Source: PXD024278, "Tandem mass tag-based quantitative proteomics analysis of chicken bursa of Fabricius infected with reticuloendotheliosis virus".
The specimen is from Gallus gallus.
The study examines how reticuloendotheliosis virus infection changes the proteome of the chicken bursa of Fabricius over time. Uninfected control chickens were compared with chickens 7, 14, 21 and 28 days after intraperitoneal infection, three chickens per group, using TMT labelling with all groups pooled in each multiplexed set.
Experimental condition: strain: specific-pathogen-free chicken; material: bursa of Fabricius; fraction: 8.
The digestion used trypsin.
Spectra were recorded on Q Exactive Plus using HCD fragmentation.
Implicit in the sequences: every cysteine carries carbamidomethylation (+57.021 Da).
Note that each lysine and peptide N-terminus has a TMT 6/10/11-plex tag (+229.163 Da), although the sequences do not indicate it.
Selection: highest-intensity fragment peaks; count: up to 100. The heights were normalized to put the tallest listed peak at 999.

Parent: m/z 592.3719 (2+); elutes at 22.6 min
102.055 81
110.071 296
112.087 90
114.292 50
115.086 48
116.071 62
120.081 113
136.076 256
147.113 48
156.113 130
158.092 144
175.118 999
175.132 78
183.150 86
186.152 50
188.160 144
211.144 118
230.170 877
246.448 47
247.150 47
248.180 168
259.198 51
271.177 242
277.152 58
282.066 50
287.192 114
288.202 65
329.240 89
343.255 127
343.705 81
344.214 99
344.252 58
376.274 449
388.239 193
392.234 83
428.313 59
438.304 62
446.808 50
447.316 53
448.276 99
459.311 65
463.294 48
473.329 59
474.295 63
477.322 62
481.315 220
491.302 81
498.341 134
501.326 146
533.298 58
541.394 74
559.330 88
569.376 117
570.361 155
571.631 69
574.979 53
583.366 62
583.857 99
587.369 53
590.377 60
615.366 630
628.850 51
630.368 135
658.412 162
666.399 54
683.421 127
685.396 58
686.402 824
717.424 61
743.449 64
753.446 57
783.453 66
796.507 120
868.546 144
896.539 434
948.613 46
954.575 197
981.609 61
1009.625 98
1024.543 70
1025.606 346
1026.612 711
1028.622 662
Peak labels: y1 = 175.118, y2 = 288.202, y4 = 498.341, y5 = 569.376, y6 = 683.421, y7 = 796.507, b1 = 287.192, b2 = 388.239, b3 = 501.326, b4 = 615.366, b5 = 686.402, b6 = 783.453, b7 = 896.539, b8 = 1009.625, y1-NH3 = 158.092, y2-NH3 = 271.177, y4-NH3 = 481.315, y6-NH3 = 666.399, a1 = 259.198, a3 = 473.329, a4 = 587.369, a5 = 658.412, a7 = 868.546, prec-H2O(2+) = 583.366, prec-NH3(2+) = 583.857, imm. R-NH3 = 112.087, intact tag = 230.170
Candidates: {"GTLNAPLLR": "99%"}
Calculated mass: 1182.7287 Da; Intensity explained: 49%; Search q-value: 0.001